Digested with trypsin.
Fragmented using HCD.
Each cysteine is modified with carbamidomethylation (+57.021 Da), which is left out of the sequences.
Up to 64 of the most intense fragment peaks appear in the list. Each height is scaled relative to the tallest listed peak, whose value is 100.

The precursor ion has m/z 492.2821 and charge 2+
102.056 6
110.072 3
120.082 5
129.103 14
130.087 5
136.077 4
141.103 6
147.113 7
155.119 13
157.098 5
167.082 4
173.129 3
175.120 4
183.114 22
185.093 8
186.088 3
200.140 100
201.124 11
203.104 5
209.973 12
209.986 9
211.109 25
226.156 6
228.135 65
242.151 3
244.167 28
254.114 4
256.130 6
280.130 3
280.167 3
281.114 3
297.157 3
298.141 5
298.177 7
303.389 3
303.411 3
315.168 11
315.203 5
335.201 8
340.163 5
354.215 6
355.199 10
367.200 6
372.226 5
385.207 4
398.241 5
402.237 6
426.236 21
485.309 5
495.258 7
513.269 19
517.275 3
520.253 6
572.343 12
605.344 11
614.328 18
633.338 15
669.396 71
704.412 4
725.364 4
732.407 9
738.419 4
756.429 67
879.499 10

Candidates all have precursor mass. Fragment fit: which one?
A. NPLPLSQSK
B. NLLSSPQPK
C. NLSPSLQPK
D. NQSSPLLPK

Selected: C, NLSPSLQPK.

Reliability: near certain, 99%
Assignments: 147.11 = y1 | 244.17 = y2 | 372.23 = y3 | 485.31 = y4 | 572.34 = y5 | 669.40 = y6 | 335.20 = y6++ | 756.43 = y7 | 228.14 = b2 | 315.17 = b3 | 129.10 = y1-H2O | 130.09 = y1-NH3 | 226.16 = y2-H2O | 354.22 = y3-H2O | 355.20 = y3-NH3 | 738.42 = y7-H2O | 211.11 = b2-NH3 | 297.16 = b3-H2O | 298.14 = b3-NH3 | 200.14 = a2 | 157.10 = SP-CO internal | 167.08 = SP-H2O internal | 173.13 = LS-CO internal | 183.11 = LS-H2O internal | 185.09 = SP internal | 201.12 = LS internal | 242.15 = LQ internal | 280.17 = LSP-H2O internal | 298.18 = LSP internal | 385.21 = LSPS internal | 426.24 = PSLQ internal